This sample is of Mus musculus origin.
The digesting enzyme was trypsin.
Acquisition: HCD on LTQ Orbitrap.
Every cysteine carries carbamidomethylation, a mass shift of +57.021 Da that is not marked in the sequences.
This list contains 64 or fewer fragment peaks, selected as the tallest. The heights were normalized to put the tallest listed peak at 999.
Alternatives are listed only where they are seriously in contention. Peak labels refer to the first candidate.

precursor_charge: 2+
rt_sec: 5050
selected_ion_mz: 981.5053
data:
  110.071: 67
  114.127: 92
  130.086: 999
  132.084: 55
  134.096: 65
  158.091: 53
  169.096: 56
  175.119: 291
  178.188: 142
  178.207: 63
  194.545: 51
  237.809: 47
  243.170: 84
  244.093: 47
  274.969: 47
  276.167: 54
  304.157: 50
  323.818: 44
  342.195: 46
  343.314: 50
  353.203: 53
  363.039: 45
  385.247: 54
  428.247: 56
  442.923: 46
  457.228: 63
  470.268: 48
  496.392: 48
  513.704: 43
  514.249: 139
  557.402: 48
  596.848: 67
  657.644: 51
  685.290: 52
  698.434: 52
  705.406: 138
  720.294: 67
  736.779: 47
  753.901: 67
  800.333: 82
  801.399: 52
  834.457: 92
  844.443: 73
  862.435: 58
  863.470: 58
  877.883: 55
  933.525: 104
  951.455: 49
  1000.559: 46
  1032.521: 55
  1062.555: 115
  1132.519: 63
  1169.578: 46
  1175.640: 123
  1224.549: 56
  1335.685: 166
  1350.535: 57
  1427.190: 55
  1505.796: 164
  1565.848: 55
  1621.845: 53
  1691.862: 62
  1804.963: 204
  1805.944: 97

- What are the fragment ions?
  [(175.119, "y1"), (705.406, "y6"), (834.457, "y7"), (933.525, "y8"), (1062.555, "y9"), (1175.640, "y10"), (1335.685, "y11"), (1505.796, "y13"), (1691.862, "y15"), (1804.963, "y16"), (457.228, "b4"), (514.249, "b5"), (801.399, "b14 2+"), (158.091, "y1-NH3"), (130.086, "a1"), (243.170, "a2"), (244.093, "int ADG")]

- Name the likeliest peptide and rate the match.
  (me2)-EIADGLCLEVEGK(me2)MVSR, probability 90%

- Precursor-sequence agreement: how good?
  Taking 981.5054 as the calculated m/z, the error equals -0.1 ppm.

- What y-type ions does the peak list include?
  y1, y6, y7, y8, y9, y10, y11, y13, y15 and y16.

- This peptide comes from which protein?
  Translationally-controlled tumor protein (Tpt1, P63028), residues 22 to 38.

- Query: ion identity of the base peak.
  The peak at m/z 130.086 is the ion a1, which here means the first residue (E), charge 1+, minus CO.